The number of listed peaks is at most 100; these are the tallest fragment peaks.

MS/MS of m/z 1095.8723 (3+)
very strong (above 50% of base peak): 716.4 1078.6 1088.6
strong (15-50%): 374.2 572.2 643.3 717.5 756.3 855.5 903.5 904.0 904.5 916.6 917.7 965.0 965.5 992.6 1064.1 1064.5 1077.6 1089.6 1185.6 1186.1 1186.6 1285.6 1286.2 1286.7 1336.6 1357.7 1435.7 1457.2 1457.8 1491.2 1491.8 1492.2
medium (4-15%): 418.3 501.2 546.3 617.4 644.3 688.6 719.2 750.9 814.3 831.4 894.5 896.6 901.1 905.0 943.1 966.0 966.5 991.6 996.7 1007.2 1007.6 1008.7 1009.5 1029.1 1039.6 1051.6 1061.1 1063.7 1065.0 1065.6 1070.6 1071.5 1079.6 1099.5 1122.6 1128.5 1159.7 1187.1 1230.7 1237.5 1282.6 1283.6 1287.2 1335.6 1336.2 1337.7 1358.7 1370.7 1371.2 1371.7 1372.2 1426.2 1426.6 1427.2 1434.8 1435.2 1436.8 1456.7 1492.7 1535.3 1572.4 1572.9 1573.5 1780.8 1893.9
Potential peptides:
#1 (itraq8)-LQAALDNEAGGRPAMEPGN(deam)GSLDLGGDAAGR	high, 98%
Calculated monoisotopic mass: 3284.5998 Da | Error: -1.4 ppm | Protein match: Heterogeneous nuclear ribonucleoprotein U (Hnrnpu, Q6IMY8) | Species: Rattus norvegicus | Precursor neutral mass: 3284.595 Da
Identified fragments: 374.2 y4 | 418.3 b1 | 546.3 y6 | 617.4 b3 | 688.6 b4 | 716.4 y8 | 717.5 y8 isotope | 750.9 b12++ | 831.4 y9 | 916.6 b6 | 917.7 b6 isotope | 965.0 b16++ | 1064.1 y23++ | 1070.6 y12-H2O | 1088.6 y12 | 1089.6 y12 isotope | 1099.5 b19++ | 1159.7 b8 | 1185.6 y25++ or y13-H2O | 1230.7 b9 | 1285.6 b23++ | 1357.7 y15 | 1358.7 y15 isotope | 1370.7 y29++ or b25++ | 1434.8 y30++ | 1456.7 b27++ | 1492.2 b28++

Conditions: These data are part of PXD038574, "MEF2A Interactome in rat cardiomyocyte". The material is from Rattus norvegicus. Anti-Flag magnetic bead IP, acidic elution, trypsin digestion, iTRAQ 6-plex labelling, pooled, C18 desalting and high-pH reversed-phase fractionation; nano-LC C18 on Orbitrap Fusion with SPS-MS3 quantification. Sample details: strain: Sprague Dawley; material: primary neonatal cardiomyocytes; treatment: anti-Flag immunoprecipitation; medium: DMEM/F12 with 10% fetal bovine serum; mixed conditions: 3 Flag-MEF2A transfected and 3 non-transfected control IPs. Digestion of the proteins employed trypsin. Instrument: Orbitrap Fusion (fragmentation by CID). Fragment m/z values are accurate only to about 0.5.